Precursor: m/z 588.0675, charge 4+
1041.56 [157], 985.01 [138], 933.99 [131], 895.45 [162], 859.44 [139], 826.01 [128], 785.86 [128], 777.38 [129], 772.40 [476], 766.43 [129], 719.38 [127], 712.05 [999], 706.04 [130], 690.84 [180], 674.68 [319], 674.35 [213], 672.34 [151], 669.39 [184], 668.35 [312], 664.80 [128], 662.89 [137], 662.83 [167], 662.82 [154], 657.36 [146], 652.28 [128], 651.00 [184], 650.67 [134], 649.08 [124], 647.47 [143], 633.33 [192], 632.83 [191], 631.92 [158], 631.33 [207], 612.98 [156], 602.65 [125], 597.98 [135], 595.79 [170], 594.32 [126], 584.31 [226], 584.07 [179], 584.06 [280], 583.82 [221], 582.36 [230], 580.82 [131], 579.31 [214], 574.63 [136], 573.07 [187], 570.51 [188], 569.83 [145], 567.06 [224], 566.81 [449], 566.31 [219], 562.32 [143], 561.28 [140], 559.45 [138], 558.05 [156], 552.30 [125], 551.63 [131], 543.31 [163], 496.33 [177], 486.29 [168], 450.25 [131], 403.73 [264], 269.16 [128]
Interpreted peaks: 269.16 [y2], 582.36 [y5], 669.39 [y6], 403.73 [y7++], 632.83 [y11++], 631.33 [y16+++], 674.35 [y17+++], 712.05 [y18+++], 566.31 [y19++++], 543.31 [b9++], 772.40 [b13++], 583.82 [precursor-NH3++++], 584.07 [precursor-NH3++++ M+1], 633.33 [y11++ M+1], 674.68 [y17+++ M+1]
Matches:
1. SKLEKQQKDLTEDHSSLLLH, 90%
Monoisotopic mass: 2348.2336 Da
Mass error: +3.1 ppm
Explained intensity: 35%
Bond coverage: 9 of 19
Protein's organism: Mus musculus

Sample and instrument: The sample analysed here came from Mus musculus. The sample: material: liver; extract: endogenous peptide extract. The samples were not digested with a protease. The instrument in this experiment was timsTOF HT.